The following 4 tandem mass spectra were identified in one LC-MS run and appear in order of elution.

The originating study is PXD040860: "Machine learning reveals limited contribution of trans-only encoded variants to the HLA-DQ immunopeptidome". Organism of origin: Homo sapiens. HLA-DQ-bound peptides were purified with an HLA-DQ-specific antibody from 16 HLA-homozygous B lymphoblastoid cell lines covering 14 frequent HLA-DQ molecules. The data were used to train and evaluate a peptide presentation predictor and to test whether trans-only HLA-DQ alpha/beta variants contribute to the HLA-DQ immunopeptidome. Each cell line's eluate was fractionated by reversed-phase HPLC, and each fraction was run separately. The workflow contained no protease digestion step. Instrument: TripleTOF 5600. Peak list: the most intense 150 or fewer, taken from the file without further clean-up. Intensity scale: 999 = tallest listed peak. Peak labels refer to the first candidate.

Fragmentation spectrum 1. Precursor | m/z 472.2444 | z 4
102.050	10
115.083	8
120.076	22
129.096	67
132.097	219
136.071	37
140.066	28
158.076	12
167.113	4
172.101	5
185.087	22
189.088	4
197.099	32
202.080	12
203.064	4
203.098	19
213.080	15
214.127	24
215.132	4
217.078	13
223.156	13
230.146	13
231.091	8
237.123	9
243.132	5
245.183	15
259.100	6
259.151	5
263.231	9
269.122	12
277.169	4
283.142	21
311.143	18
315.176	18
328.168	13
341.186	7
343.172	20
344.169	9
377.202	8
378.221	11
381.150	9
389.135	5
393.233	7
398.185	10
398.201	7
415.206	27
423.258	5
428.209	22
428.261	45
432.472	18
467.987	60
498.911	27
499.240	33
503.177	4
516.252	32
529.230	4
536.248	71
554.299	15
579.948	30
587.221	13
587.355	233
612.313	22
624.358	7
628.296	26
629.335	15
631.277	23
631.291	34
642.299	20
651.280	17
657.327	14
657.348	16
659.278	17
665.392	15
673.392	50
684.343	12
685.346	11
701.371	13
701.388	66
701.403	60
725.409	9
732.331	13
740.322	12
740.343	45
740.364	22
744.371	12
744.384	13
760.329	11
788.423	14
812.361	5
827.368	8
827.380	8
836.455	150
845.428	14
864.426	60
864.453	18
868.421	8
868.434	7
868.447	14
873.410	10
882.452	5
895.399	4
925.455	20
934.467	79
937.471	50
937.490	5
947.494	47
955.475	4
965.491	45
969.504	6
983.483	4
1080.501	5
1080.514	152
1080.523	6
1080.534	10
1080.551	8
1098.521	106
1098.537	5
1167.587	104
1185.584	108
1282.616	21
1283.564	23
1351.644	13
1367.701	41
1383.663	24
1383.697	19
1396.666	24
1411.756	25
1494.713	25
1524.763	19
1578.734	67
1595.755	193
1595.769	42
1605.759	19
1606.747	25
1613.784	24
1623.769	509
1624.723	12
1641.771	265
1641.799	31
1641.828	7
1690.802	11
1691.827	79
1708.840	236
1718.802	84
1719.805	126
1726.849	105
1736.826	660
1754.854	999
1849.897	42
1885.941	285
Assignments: 132.097: y1 +L, 245.183: y2 +I, 587.355: y5 +GRE, 701.388: y6 +N, 788.423: y7 +S, 1167.587: y10 +YTD, 231.091: b2 +ET, 882.452: b7, 983.483: b8 +T, 1098.521: b9 +D, 1185.584: b10 +S, 1641.771: b14, 1754.854: b15 +I, 684.343: y6-17, 213.080: b2-18, 341.186: b3-18, 398.201: b4-18, 554.299: b5-18, 701.371: b6-18, 864.426: b7-18, 965.491: b8-18, 1080.514: b9-18, 1282.616: b11-17, 1494.713: b13-18, 1623.769: b14-18, 1624.723: b14-17, 812.361: b14-18^2+, 1736.826: b15-18, 203.098: a2, 1613.784: a14, 1726.849: a15, 467.987: p-17^4+, 1885.941: p, 189.088: internal-TD-28, 202.080: internal-SN, 203.064: internal-DS, 214.127: internal-GR, 217.078: internal-TD, 230.146: internal-TK, 243.132: internal-EI, 259.100: internal-SNG, 283.142: internal-FY-28, 311.143: internal-FY, 328.168: internal-NGR, 343.172: internal-GRE, 415.206: internal-SNGR, 215.132: internal-GR 13C, 344.169: internal-GRE 13C, 685.346: y6-17 13C
Ranking:
- ETKGRFYTDSNGREIL - very likely

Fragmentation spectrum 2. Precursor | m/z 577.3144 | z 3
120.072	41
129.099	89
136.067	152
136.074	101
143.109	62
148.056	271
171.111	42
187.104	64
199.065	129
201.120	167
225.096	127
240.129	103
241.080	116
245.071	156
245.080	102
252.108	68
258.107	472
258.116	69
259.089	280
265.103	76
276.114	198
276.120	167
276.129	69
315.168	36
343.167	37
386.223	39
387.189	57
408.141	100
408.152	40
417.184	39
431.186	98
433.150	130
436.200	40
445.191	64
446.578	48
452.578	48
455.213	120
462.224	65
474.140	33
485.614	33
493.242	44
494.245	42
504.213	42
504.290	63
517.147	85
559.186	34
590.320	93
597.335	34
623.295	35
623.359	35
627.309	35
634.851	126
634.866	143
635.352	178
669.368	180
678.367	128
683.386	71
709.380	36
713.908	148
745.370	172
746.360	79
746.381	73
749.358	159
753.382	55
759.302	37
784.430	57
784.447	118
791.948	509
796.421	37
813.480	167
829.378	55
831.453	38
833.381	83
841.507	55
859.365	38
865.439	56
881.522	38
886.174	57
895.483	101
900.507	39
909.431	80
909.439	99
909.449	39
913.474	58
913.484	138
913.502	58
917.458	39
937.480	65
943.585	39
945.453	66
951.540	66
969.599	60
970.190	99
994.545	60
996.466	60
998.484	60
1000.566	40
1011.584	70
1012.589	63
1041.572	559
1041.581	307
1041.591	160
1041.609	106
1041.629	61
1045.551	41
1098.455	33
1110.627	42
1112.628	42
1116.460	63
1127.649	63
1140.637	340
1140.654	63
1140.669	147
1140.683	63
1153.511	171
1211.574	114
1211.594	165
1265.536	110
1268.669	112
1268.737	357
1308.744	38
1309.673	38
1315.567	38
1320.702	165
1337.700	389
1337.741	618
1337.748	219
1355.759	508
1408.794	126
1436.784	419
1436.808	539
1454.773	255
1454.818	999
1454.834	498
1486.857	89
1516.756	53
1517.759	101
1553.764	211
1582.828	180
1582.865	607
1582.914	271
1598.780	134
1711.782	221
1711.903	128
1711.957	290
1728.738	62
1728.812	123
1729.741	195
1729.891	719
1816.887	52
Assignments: 148.056: y1 +E, 276.120: y2 +Q, 462.224: y4 +SV, 917.458: y8, 813.480: b8, 1041.572: b10 +LD, 1140.637: b11 +V, 1268.669: b12 +Q, 634.851: b12^2+, 1355.759: b13 +S, 678.367: b13^2+, 1454.818: b14 +V, 1582.865: b15 +Q, 791.948: b15^2+, 258.107: y2-18, 259.089: y2-17, 445.191: y4-17, 1454.773: y14-18, 240.129: b2-18, 796.421: b8-17, 1337.700: b13-18, 669.368: b13-18^2+, 1436.784: b14-18, 315.168: internal-VQS, 343.167: internal-DVQ, 635.352: b12^2+ 13C
Ranking:
- KEAASRGILDVQSVQE - very likely

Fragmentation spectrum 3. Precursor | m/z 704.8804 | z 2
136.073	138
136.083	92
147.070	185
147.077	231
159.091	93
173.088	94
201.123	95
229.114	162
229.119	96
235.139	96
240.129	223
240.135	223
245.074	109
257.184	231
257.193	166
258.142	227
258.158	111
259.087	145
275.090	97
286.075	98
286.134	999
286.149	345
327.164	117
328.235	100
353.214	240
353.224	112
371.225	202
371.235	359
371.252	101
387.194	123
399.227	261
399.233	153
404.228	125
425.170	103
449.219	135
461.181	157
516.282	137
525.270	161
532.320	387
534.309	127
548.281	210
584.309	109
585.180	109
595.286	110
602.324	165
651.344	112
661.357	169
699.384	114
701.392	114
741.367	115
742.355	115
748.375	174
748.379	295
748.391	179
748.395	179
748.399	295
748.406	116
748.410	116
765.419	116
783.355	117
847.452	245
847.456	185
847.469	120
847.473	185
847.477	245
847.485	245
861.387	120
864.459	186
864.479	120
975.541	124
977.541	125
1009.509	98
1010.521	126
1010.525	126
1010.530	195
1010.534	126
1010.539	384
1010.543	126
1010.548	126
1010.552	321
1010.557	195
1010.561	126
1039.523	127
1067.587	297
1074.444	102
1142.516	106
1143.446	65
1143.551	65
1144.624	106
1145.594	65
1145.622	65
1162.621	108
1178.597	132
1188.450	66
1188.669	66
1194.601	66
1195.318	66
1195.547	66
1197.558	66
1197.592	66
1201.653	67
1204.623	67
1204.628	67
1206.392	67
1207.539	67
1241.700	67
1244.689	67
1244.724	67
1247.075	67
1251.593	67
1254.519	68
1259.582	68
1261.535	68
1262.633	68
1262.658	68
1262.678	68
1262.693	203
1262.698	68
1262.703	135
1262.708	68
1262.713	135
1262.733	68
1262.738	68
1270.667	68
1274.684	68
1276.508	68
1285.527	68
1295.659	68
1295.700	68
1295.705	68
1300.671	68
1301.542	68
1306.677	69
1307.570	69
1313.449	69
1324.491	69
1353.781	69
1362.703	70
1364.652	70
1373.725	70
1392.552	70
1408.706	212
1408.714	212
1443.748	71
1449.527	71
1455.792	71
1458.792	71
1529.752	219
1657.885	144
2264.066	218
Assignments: 147.077: y1 +Q, 532.320: y5, 748.379: y7 +SE, 847.452: y8 +V, 1010.521: y9 +Y, 1295.659: y12 +DGI, 229.119: b2 +LD, 286.134: b3 +G, 399.227: b4 +I, 661.357: b6 +YV, 748.391: b7 +S, 1262.693: b12, 387.194: y4-17, 1162.621: y11-18, 1145.594: b11-18, 201.123: a2, 258.142: a3, 371.235: a4, 136.073: immonium Y
Ranking:
- LDGIYVSEKGTVQ - near certain

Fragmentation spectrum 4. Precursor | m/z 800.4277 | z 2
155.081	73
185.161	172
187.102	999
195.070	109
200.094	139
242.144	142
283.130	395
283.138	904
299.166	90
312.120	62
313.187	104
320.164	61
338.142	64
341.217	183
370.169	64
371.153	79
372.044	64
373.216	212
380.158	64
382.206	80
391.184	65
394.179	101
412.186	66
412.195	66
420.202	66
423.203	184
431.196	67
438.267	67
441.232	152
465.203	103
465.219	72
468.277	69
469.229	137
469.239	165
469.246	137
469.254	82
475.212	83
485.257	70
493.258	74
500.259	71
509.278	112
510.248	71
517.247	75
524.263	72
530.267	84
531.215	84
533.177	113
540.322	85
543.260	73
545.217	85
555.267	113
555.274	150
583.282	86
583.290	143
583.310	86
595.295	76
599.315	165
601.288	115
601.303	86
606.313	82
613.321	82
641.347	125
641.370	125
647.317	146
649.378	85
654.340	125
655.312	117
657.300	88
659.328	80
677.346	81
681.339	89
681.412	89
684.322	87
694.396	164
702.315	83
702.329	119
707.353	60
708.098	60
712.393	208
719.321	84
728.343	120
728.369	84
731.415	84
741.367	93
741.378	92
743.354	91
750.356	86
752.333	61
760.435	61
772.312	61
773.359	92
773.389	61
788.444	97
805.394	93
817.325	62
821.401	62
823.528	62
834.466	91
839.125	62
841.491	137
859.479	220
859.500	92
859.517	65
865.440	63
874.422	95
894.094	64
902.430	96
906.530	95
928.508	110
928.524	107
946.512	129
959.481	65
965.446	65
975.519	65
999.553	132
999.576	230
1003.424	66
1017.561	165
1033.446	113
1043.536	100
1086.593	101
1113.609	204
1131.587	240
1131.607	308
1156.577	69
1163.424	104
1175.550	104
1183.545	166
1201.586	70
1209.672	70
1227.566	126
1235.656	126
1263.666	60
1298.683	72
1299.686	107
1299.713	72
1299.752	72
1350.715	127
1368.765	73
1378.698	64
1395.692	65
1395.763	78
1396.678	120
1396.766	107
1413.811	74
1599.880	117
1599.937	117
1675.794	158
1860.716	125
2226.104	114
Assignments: 187.102: y2 +PA, 469.239: y5 +PAN, 583.282: y6 +N, 654.340: y7 +A, 741.367: y8 +S, 959.481: y10 +AF, 341.217: b3 +VIQ, 540.322: b5 +AQ, 641.370: b6 +T, 712.393: b7 +A, 859.479: b8 +F, 946.512: b9 +S, 1017.561: b10 +A, 1131.587: b11 +N, 1299.686: b13 +PA, 694.396: b7-18, 841.491: b8-18, 928.508: b9-18, 999.553: b10-18, 1113.609: b11-18, 1395.692: b14-18, 1396.678: b14-17, 185.161: a2, 313.187: internal-IQA, 320.164: internal-TAF
Ranking:
- VIQAQTAFSANPANPA - near certain